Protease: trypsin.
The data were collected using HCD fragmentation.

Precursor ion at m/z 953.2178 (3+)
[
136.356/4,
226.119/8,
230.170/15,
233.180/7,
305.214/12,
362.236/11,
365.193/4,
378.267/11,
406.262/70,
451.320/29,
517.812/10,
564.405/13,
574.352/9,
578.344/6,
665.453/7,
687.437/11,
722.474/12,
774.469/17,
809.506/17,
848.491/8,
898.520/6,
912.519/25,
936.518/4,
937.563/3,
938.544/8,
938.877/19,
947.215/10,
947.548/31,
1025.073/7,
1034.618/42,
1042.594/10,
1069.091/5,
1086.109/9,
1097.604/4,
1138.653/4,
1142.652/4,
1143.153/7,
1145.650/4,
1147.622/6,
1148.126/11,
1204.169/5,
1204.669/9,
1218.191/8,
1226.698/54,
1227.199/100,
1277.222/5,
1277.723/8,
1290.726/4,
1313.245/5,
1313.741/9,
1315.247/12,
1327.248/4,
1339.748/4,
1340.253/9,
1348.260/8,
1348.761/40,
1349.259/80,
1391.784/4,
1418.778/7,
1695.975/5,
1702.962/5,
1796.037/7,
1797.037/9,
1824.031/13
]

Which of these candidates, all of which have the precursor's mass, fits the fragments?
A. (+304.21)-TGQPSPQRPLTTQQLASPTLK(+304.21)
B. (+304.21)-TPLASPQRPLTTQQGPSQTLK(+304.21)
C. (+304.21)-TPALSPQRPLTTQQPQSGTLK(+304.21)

C; (+304.21)-TPALSPQRPLTTQQPQSGTLK(+304.21). Matched b and y ions: 7 for A, 21 for B and 27 for C.

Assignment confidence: very high, 99%
What each peak is:
internal-PQ 226.119
whole tag 305.214
a(1) 378.267
b(1) 406.262
y(1) 451.320
y(7)++ 517.812
y(2) 564.405
b(3) 574.352
b(8)++ 578.344
y(3) 665.453
b(4) 687.437
y(4) 722.474
b(5) 774.469
y(5) 809.506
b(13)++ 848.491
b(14)++ 912.519
y(6) 937.563
parent-H2O+++ 947.215
parent-NH3+++ 947.548
b(16)++ 1025.073
y(7) 1034.618
y(16)++ 1042.594
y(17)++ 1086.109
b(8)-NH3 1138.653
y(18)++ 1142.652
y(18)++ M+1 1143.153
y(8)-NH3 1145.650
b(19)++ 1147.622
b(19)++ M+1 1148.126
b(20)++ 1204.169
b(20)++ M+1 1204.669
y(20)-NH3++ 1218.191
y(20)++ 1226.698
y(20)++ M+1 1227.199
y(9) 1290.726
y(10) 1391.784
b(13) 1695.975
y(13) 1702.962
a(14) 1796.037
a(14) M+1 1797.037
b(14) 1824.031